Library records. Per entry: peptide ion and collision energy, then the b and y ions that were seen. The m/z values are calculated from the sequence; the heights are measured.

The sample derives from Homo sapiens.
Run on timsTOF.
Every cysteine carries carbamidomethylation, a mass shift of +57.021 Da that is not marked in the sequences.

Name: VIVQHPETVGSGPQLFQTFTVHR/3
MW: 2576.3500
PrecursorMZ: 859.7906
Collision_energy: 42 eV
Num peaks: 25
312.178 70 y_2
312.228 84 b_3
444.738 92 y_7^2
512.294 9 y_4
574.814 91 y_9^2
577.346 33 b_5
651.346 10 b_13^2
659.362 68 y_5
715.375 84 b_14^2
715.881 91 y_12^2
759.397 44 y_13^2
760.410 45 y_6
771.917 64 b_15^2
803.441 40 b_7
888.469 100 y_7
904.489 47 b_8
1003.557 40 b_9
1035.537 65 y_8
1060.579 66 b_10
1069.542 28 y_19^2
1148.621 9 y_9
1202.126 50 b_22^2
1204.632 48 b_12
1301.685 34 b_13
1430.754 25 y_12

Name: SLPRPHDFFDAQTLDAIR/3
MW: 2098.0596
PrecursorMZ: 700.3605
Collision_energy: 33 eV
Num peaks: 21
402.212 35 b_7^2
444.251 100 y_8^2
474.267 35 y_4
475.746 55 b_8^2
501.764 48 y_9^2
549.280 43 b_9^2
587.351 28 y_5
606.793 48 b_10^2
642.312 62 b_11^2
688.389 52 b_6
688.399 40 y_6
706.341 43 b_12^2
706.346 61 y_12^2
803.416 24 b_7
816.457 11 y_7
823.402 8 y_14^2
887.495 21 y_8
949.979 51 y_16^2
950.484 43 b_8
1002.521 19 y_9
1212.580 34 b_10

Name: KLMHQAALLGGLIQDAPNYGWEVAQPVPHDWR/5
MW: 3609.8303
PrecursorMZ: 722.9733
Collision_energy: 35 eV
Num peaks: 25
361.198 68 y_2
553.281 73 y_9^2
560.818 61 b_11^2
602.815 68 y_10^2
613.284 43 y_4
617.360 100 b_12^2
667.336 55 y_11^2
673.902 90 b_13^2
709.381 9 b_6
710.337 43 y_5
780.419 68 b_7
788.886 86 y_13^2
795.445 93 b_15^2
809.405 68 y_6
893.503 86 b_8
906.458 22 y_7
927.440 46 y_15^2
1006.587 78 b_9
1011.484 19 y_17^2
1034.517 9 y_8
1105.554 61 y_9
1120.630 21 b_11
1133.027 50 y_19^2
1233.714 67 b_12
1333.665 49 y_11

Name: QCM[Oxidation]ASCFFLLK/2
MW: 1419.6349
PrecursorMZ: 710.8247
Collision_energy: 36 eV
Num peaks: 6
260.197 90 y_2
373.281 100 y_3
520.349 53 y_4
901.300 20 b_7
1048.369 16 b_8
1161.453 37 b_9

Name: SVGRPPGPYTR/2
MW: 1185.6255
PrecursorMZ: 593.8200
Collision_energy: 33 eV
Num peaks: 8
276.167 26 y_2
400.230 36 b_4
593.304 71 y_5
594.336 100 b_6
651.357 19 b_7
690.357 41 y_6
787.410 80 y_7
1012.521 17 b_10

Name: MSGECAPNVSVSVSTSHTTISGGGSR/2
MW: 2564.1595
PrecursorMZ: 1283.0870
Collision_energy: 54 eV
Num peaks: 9
433.215 61 y_5
734.379 75 y_8
835.427 100 y_9
946.376 47 b_9
1059.518 16 y_11
1132.476 50 b_11
1247.597 62 y_13
1433.698 37 y_15
1619.798 59 y_17

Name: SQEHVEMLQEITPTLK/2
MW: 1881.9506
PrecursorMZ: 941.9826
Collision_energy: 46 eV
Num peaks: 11
345.140 46 b_3
458.297 100 y_4
482.199 53 b_4
559.345 75 y_5
581.268 50 b_5
710.310 18 b_6
841.351 38 b_7
929.530 47 y_8
954.435 42 b_8
1042.614 54 y_9
1211.536 39 b_10